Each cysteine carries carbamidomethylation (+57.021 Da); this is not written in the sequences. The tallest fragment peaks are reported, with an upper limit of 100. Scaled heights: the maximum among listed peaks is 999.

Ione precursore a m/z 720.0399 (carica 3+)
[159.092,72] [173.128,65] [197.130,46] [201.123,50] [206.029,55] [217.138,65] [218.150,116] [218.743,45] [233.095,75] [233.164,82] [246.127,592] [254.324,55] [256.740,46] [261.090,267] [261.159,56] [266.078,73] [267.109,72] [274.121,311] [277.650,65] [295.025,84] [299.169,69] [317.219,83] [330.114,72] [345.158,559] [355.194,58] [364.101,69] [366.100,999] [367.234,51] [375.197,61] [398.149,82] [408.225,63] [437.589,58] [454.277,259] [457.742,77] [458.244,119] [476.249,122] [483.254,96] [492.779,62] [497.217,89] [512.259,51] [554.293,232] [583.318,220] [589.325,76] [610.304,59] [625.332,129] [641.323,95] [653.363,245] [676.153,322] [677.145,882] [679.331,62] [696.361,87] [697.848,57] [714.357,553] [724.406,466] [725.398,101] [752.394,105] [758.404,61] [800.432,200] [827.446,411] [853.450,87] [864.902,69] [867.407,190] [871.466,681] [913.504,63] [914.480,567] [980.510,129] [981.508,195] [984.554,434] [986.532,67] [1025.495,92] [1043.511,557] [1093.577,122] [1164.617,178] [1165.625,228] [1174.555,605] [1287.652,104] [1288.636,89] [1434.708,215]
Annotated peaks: y2 +AK = 218.150, y3 +V = 317.219, y4 +H = 454.277, y5 +E = 583.318, y6 +M = 714.357, y7 +I = 827.446, y8 +S = 914.480, y8^2 = 457.742, y9 +E = 1043.511, y10 +M = 1174.555, y11 +I = 1287.652, y12 +F = 1434.708, b6 = 554.293, b7 +A = 625.332, b8 +V = 724.406, b9 +F = 871.466, b10 +I = 984.554, y2-17 = 201.123, y6-18 = 696.361, y9-18 = 1025.495, b5-18 = 408.225, b9-18 = 853.450, internal-ME-28 = 233.095, internal-FI-28 = 233.164, internal-ME = 261.090, internal-FI = 261.159, internal-EH = 267.109, internal-QAV = 299.169, internal-MEH = 398.149, internal-PGSIQ = 483.254, internal-MEHV = 497.217
Suggested sequence: APGSIQAVFIMESIMEHVAK
Certainty: 98%
Close rivals: -
Modified residues: none
Elemental formula: C96H156N24O28S2
Theoretical neutral mass: 2157.0962 Da
Bonds covered: 13 of 19
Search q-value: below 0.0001
Source protein: FAD-binding PCMH-type domain-containing protein (NEMVEDRAFT_v1g50036, A7RU77)
Position in protein: 836-855
Residues whose order the peaks leave open: A1-Q6, A19-K20

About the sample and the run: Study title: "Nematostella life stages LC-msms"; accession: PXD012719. The sample under study is from Nematostella vectensis. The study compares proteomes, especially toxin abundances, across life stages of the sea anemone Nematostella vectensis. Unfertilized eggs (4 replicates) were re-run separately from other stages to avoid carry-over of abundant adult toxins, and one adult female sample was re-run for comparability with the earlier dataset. The protein sample was treated with trypsin for digestion. Instrument: Q Exactive; fragmentation: HCD.